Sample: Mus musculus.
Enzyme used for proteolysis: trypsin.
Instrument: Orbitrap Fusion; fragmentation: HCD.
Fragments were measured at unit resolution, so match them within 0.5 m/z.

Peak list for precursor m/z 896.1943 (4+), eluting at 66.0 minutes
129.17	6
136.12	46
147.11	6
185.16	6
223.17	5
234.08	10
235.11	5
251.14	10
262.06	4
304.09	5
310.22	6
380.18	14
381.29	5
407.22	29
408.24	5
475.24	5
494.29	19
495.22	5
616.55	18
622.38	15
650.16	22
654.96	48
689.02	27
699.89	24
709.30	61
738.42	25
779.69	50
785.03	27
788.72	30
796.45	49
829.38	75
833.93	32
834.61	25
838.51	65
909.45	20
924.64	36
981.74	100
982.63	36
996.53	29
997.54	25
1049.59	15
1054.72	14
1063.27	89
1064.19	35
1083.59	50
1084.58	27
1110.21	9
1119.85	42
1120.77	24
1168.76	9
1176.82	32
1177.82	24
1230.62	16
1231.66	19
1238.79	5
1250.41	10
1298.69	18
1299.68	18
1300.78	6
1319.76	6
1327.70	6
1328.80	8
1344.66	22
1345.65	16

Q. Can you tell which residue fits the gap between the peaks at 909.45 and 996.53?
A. The gap amounts to 87.08; the matching residue is serine (S) at residue mass 87.03.

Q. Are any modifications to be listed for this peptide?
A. Modifications to report: none.

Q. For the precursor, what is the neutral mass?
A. 3580.748 Da, calculated as (m/z − 1.00728) × 4.

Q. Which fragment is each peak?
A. imm Y 136.12 | y1 147.11 | y2 310.22 | y3 407.22 | y3 iso1 408.24 | y4 494.29 | b11^2+ 616.55 | y6 622.38 | b18^3+ 654.96 | y7 709.30 | b21^3+ 785.03 | y8 796.45 | b22^3+ 833.93 | y9 909.45 | b17^2+ 924.64 | b18^2+ 981.74 | y10 996.53 | b19^2+ 1063.27 | y11 1083.59 | y11 iso1 1084.58 | b20^2+ 1119.85 | b21^2+ 1176.82 | y12 1230.62 | b11 1231.66 | b22^2+ 1250.41 | y13-NH3 1327.70 | y13 1344.66 | y13 iso1 1345.65

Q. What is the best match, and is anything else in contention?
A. RGQLGEKDLPHSLVDSDNYLNFSSLSSGASPYK
P(correct): 0.99